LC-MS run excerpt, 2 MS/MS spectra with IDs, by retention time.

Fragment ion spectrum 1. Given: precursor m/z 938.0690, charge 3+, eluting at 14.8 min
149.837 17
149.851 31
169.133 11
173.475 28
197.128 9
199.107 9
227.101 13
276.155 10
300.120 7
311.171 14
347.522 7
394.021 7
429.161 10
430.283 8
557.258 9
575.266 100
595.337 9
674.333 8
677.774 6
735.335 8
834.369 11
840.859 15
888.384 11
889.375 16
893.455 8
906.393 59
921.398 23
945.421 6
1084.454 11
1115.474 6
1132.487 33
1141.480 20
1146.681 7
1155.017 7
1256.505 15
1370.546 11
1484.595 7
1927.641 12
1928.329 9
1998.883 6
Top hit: K[GG]FTDEGNPEPVNNN[Deamidated]GYSC[Carbamidomethyl]VPSDEK
Confidence in the match: probable
Close rivals: none found
Identified fragments: 169.13: int. PV-CO | 197.13: int. PV | 199.11: int. PE-CO | 227.10: int. PE | 276.16: y2 | 300.12: int. PSD | 311.17: int. PVN | 429.16: int. PSDE | 557.26: y5-H2O | 575.27: y5 | 674.33: y6 | 735.34: b5 | 834.37: y7 | 840.86: y15^2 | 888.38: b7-H2O | 889.38: b7-NH3 | 906.39: b7 | 921.40: y8 | 1084.45: y9 | 1132.49: b9 | 1141.48: y10 | 1256.51: y11 | 1370.55: y12 | 1484.60: y13

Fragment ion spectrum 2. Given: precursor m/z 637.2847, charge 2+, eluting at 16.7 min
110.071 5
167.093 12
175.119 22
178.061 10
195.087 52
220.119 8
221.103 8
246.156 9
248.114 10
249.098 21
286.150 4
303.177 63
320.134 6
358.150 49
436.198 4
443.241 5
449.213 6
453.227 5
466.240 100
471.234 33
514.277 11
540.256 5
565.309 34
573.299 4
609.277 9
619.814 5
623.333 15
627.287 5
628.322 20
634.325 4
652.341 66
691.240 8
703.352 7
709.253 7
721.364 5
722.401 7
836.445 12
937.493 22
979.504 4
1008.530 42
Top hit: GHYLC[Trioxidation]SVYGAR
Confidence in the match: probable
Close rivals: none found
Identified fragments: 110.07: Imm-H | 167.09: a2 | 175.12: y1 | 195.09: b2 | 246.16: y2 | 286.15: y3-NH3 | 303.18: y3 | 358.15: b3 | 443.24: a4 | 449.21: y4-NH3 | 453.23: b4-H2O | 466.24: y4 | 471.23: b4 | 565.31: y5 | 634.33: y6-H2O | 652.34: y6 | 709.25: b6

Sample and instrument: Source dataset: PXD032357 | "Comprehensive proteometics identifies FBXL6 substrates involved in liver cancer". The sample was taken from Mus musculus. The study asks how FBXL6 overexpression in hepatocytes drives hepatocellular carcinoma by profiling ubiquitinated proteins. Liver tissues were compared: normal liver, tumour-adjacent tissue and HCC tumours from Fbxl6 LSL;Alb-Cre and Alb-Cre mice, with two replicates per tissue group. Conditions of this sample: material: liver tissue; health: tumour-adjacent tissue. Cleaved with trypsin. Fragmentation: HCD; instrument: Orbitrap Fusion.